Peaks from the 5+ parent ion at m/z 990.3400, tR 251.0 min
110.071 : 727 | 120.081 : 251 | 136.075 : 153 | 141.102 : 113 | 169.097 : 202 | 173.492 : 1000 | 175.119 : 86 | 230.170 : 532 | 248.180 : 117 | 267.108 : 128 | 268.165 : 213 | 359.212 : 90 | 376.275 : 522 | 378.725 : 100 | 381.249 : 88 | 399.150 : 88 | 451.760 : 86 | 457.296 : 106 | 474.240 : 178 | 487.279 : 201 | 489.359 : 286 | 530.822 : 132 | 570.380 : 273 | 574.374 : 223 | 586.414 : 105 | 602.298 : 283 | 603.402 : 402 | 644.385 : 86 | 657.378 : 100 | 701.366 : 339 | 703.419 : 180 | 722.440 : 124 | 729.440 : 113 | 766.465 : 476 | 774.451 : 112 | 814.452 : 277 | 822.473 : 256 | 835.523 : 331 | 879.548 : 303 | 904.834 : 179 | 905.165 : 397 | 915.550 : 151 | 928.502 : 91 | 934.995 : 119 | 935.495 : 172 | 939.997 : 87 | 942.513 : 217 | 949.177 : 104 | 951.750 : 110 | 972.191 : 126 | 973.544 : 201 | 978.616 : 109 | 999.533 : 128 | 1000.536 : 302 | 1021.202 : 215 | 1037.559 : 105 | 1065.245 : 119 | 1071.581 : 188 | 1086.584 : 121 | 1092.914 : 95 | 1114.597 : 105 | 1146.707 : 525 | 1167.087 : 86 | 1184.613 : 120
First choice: (tmt)-EDQVLQQNPPK(tmt)FDK(tmt)IEDM(ox)AMLTFLHEPAVLYNLK(tmt)
P(correct): 50%
Also possible: (tmt)-EDQVLQQNPPK(tmt)FDK(tmt)IEDMAM(ox)LTFLHEPAVLYNLK(tmt) (prob. 50%)
Positional isomers that this scan does not fully resolve.
Marked peaks for the first candidate: y1 376.275, y2 489.359, y3 603.402, y4 766.465, y5 879.548, y6 978.616, y8 1146.707, y23+++ 1071.581, b1 359.212, b2 474.240, b3 602.298, b4 701.366, b5 814.452, b6 942.513, b8 1184.613, b13++ 999.533, b17+++ 904.834, b20+++ 1021.202, int PA-CO 141.102, int PA 169.097, int HE 267.108, int PAV 268.165, int PAVL 381.249, Imm-H 110.071, Imm-F 120.081, Imm-Y 136.075, tag ion 230.170, b17+++ isotope 905.165

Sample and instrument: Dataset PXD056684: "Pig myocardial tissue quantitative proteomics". organism=Sus scrofa domesticus. Recorded for this sample: strain: Large White; material: myocardial tissue. Proteins were subjected to digestion with trypsin. Mass spectrometer Orbitrap Fusion, fragmentation HCD.